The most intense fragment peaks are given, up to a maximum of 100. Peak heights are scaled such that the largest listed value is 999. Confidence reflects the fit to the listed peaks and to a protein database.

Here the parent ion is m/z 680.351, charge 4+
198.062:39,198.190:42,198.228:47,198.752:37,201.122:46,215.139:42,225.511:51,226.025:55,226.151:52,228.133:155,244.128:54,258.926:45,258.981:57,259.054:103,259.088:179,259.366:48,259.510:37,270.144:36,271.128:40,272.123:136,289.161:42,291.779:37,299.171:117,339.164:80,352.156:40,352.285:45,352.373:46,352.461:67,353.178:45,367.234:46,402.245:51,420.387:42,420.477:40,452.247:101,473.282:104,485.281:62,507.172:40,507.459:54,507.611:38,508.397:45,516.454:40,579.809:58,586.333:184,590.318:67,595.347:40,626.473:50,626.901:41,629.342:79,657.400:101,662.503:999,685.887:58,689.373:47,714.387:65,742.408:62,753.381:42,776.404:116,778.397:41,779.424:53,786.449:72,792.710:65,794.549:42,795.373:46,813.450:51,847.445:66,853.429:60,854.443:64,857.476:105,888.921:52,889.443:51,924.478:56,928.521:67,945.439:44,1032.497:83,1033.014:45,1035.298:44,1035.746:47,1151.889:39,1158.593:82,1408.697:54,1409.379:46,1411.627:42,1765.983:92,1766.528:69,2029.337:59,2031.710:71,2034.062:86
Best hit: INALTAASEAAC[Cysteinyl]LIVSVDETIKNPR [weak, 40%]
Precursor neutral mass: 2717.375 Da
Interpreted peaks: 228.133 [b2] | 299.171 [b3] | 579.809 [y10(2+)] | 629.342 [y11(2+)] | 685.887 [y12(2+)] | 742.408 [b8] | 853.429 [y14(2+)] | 857.476 [y7] | 924.478 [y16(2+)] | 1032.497 [y18(2+)] | 1158.593 [y10]

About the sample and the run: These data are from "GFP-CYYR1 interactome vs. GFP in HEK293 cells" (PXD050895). The sample was sourced from Homo sapiens. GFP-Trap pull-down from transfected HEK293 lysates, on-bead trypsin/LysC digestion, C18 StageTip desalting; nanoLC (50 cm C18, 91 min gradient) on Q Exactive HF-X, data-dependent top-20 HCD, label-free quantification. The sample: strain: HEK293; material: cell lysate; extract: GFP-Trap affinity pull-down. enzyme=trypsin. The instrument in this experiment was Q Exactive HF-X; ions were fragmented by HCD.